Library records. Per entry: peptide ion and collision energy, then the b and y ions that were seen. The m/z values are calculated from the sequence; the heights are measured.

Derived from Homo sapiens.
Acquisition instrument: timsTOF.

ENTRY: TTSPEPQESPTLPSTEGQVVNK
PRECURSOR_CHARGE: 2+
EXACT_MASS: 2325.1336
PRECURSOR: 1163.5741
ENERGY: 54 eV
#Mass,abundance,Ion
360.224,100,y3
459.293,48,y4
644.373,52,y6
741.341,63,b7
870.384,32,b8
874.463,99,y8
957.416,36,b9
1058.548,31,y10
1155.516,54,b11
1268.600,35,b12
1369.732,27,y13

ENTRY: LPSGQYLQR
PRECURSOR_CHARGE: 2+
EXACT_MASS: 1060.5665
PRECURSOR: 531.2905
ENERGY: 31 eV
#Mass,abundance,Ion
303.178,15,y2
416.262,40,y3
579.325,41,y4
646.320,13,b6
707.383,31,y5
764.405,61,y6
851.437,100,y7
948.490,22,y8

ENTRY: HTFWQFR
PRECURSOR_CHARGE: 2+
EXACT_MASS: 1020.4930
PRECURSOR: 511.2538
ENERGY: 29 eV
#Mass,abundance,Ion
386.182,53,b3
450.246,100,y3
572.262,40,b4
636.325,62,y4
700.320,17,b5
783.394,90,y5
884.441,86,y6

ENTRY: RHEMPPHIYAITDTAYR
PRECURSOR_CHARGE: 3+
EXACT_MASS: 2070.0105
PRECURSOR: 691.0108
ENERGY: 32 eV
#Mass,abundance,Ion
338.182,95,y2
443.211,100,b7^2+
499.753,61,b8^2+
554.250,43,b4
616.803,73,b10^2+
625.294,32,y5
726.342,29,y6
839.426,47,y7
1073.526,49,y9

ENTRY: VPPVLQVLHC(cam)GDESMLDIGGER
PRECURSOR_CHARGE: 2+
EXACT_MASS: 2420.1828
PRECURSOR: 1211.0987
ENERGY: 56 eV
#Mass,abundance,Ion
393.250,100,b4
531.289,34,y5
1278.563,52,y12
1438.594,6,y13
1575.653,14,y14

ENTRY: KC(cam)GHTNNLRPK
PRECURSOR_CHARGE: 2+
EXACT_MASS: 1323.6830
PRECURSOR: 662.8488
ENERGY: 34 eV
#Mass,abundance,Ion
289.133,94,b2
400.267,100,y3
483.213,51,b4
584.261,38,b5
842.484,39,y7
1036.565,13,y9
1196.595,68,y10

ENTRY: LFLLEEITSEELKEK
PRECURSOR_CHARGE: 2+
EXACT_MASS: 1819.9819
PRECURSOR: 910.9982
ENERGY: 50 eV
#Mass,abundance,Ion
261.160,90,b2
374.244,86,b3
404.250,100,y3
487.328,84,b4
646.377,56,y5
745.413,66,b6
775.420,56,y6
862.452,84,y7
959.545,10,b8
963.499,55,y8
1076.583,39,y9
1205.626,13,y10
1304.662,39,b11
1334.669,46,y11
1447.753,30,y12